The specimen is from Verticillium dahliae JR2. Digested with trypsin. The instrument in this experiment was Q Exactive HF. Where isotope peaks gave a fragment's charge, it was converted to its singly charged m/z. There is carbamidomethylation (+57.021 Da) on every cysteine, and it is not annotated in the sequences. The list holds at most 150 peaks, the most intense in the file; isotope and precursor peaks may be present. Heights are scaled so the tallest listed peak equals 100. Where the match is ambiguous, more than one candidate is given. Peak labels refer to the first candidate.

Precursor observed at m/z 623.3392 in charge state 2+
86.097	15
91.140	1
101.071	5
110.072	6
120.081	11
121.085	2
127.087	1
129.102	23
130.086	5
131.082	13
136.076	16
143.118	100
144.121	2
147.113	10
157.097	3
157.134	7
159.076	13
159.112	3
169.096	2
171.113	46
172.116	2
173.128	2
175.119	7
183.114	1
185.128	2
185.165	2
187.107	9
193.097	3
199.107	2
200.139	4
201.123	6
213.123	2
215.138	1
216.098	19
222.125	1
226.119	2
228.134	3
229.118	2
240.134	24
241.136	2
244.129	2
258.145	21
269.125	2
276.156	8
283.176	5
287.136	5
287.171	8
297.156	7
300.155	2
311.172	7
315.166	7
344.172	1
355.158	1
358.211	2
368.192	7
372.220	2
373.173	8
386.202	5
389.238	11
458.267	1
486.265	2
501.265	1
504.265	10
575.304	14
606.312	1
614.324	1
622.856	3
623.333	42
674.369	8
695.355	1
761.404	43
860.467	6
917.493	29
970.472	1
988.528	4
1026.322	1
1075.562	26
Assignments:
147.113: y1
276.156: y2
389.238: y3
504.265: y4
575.304: y5
674.369: y6
761.404: y7
860.467: y8
917.493: y9
988.528: y10
1075.562: y11
171.113: b2
258.145: b3
386.202: b5
129.102: y1-H2O
130.086: y1-NH3
240.134: b3-H2O
311.172: b4-H2O
368.192: b5-H2O
143.118: a2
358.211: a5
614.324: precursor-H2O 2+
623.333: precursor 2+
131.082: int(SA-CO)
157.097: int(GV)
159.076: int(SA)
159.112: int(VS-CO)
169.096: int(VS-H2O)
187.107: int(VS)
201.123: int(DI-CO)
216.098: int(SAG)
226.119: int(GVS-H2O)
228.134: int(AGV)
229.118: int(DI)
244.129: int(GVS)
300.155: int(ADI)
315.166: int(VSAG)
373.173: int(SVAD)
86.097: L/I immonium
144.121: a2 M+1
172.116: b2 M+1
241.136: b3-H2O M+1
Peptide matches:
1. AVSAGVSVADIEK, 0.99
PTMs: none
Elemental formula: C53H92N14O20
Mass error: +2.1 ppm
Organism: Verticillium dahliae
Precursor neutral mass: 1244.664 Da